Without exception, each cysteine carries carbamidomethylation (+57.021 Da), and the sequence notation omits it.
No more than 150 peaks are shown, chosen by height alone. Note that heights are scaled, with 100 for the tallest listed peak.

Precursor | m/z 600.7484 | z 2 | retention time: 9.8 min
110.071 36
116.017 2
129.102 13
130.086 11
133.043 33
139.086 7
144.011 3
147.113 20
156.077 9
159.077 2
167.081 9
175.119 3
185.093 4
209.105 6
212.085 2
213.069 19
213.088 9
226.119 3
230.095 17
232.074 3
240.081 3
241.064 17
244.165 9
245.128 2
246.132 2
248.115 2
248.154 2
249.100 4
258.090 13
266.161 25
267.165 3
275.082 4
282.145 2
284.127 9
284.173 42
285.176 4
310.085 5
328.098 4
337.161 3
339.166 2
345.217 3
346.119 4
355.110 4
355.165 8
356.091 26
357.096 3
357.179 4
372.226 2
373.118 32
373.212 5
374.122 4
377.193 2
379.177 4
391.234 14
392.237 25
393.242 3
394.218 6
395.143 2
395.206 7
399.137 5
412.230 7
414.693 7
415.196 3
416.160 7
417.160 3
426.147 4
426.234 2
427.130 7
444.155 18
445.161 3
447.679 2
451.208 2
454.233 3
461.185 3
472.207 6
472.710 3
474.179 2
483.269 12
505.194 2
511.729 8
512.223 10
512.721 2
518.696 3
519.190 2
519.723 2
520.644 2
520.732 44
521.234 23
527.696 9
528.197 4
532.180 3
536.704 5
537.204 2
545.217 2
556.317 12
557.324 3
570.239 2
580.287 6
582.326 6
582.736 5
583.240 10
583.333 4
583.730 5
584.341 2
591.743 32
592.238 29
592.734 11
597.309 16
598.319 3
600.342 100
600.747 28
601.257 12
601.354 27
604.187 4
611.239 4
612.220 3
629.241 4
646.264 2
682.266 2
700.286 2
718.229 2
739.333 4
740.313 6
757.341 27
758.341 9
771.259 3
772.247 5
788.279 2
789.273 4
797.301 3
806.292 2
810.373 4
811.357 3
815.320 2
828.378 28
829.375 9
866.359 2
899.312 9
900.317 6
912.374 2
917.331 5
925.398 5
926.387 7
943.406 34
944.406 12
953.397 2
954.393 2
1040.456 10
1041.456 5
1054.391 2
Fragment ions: 147.113 y1, 284.173 y2, 412.230 y3, 483.269 y4, 597.309 y5, 757.341 y6, 379.177 y6(2+), 828.378 y7, 414.693 y7(2+), 943.406 y8, 472.207 y8(2+), 1040.456 y9, 520.732 y9(2+), 258.090 b2, 373.118 b3, 444.155 b4, 604.187 b5, 718.229 b6, 789.273 b7, 917.331 b8, 1054.391 b9, 527.696 b9(2+), 129.102 y1-18, 130.086 y1-17, 266.161 y2-18, 394.218 y3-18, 395.206 y3-17, 580.287 y5-17, 740.313 y6-17, 811.357 y7-17, 925.398 y8-18, 926.387 y8-17, 511.729 y9-18(2+), 512.223 y9-17(2+), 240.081 b2-18, 355.110 b3-18, 426.147 b4-18, 771.259 b7-18, 772.247 b7-17, 899.312 b8-18, 518.696 b9-18(2+), 133.043 a1, 230.095 a2, 416.160 a4, 591.743 precursor-18(2+), 600.747 precursor(2+), 185.093 internal PD-28, 213.088 internal PD, 232.074 internal AC, 275.082 internal CN, 284.127 internal PDA, 337.161 internal AQH, 346.119 internal ACN, 451.208 internal NAQH, 474.179 internal CNAQ, 110.071 imm(H), 267.165 y2-18 iso1, 285.176 y2 iso1, 374.122 b3 iso1, 415.196 y7(2+) iso1, 417.160 a4 iso1, 445.161 b4 iso1, 472.710 y8(2+) iso1, 512.721 y9-17(2+) iso1, 521.234 y9(2+) iso1, 528.197 b9(2+) iso1, 758.341 y6 iso1, 829.375 y7 iso1, 900.317 b8-18 iso1, 944.406 y8 iso1, 1041.456 y9 iso1
First choice: CPDACNAQHK [confident]
Chemical formula: C46H73N17O17S2
Error: +0.9 ppm
Matched intensity: 59%
Cleavages seen: 9 of 9
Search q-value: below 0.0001
Source protein: Mucin-13 (MUC13, Q9H3R2)
Organism: Homo sapiens
Order taken from the database: none

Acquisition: Species listed for the study: Homo sapiens and Mus musculus. Experimental condition: material: pancreatic islets. The protease used was trypsin. Instrument used: Q Exactive. Fragmentation used: HCD.